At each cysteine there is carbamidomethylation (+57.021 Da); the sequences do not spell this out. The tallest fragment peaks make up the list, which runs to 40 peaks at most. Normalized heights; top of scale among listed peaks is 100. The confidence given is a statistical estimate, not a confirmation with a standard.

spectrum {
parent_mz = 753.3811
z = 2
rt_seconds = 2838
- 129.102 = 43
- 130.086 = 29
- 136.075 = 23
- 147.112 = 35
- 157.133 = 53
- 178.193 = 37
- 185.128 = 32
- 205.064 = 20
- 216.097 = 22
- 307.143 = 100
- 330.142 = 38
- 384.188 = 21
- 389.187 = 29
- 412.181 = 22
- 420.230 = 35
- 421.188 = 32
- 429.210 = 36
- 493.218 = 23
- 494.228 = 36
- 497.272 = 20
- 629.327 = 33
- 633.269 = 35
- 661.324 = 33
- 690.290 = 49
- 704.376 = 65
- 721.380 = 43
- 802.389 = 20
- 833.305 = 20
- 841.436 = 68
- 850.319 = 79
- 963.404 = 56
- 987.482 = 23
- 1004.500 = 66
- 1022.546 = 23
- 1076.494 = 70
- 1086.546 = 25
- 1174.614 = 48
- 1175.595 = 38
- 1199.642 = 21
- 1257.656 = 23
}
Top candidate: ALM[+15.9949]GLYHGQVLCK
How sure: confident, 99%
Runners-up: none
Mods: oxidation on M3
Molecular formula: C66H108N18O18S2
Calculated monoisotopic mass: 1504.7530 Da
Precursor mass error: -3.6 ppm
Source protein: Trifunctional enzyme subunit alpha, mitochondrial (HADHA, P40939)
Position in protein: 338-350
Precursor neutral mass: 1504.748 Da
Matched peaks: {"y(1)-H2O": 129.102, "y(1)-NH3": 130.086, "Y immonium": 136.075, "y(1)": 147.112, "a(2)": 157.133, "b(2)": 185.128, "internal M[+15.9949]G": 205.064, "y(2)": 307.143, "b(4)": 389.187, "y(3)": 420.230, "y(11)-CH4SO++": 629.327, "y(11)++": 661.324, "y(6)": 704.376, "b(7)": 802.389, "y(7)": 841.436, "b(9)": 987.482, "y(8)": 1004.500, "b(10)-CH4SO": 1022.546, "b(10)": 1086.546, "y(10)": 1174.614, "b(11)": 1199.642}

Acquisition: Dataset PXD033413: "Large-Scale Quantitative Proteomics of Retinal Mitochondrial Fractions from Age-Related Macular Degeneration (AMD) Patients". The sample originates from Homo sapiens. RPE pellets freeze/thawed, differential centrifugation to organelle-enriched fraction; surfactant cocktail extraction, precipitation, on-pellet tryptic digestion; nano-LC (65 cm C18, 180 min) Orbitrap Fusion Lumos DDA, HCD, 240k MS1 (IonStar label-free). The sample: material: retinal pigment epithelium, organelle-enriched fraction; clinical group: early AMD (Minnesota Grading System stage 2). The proteins were cleaved with trypsin. The data come from Orbitrap Fusion Lumos.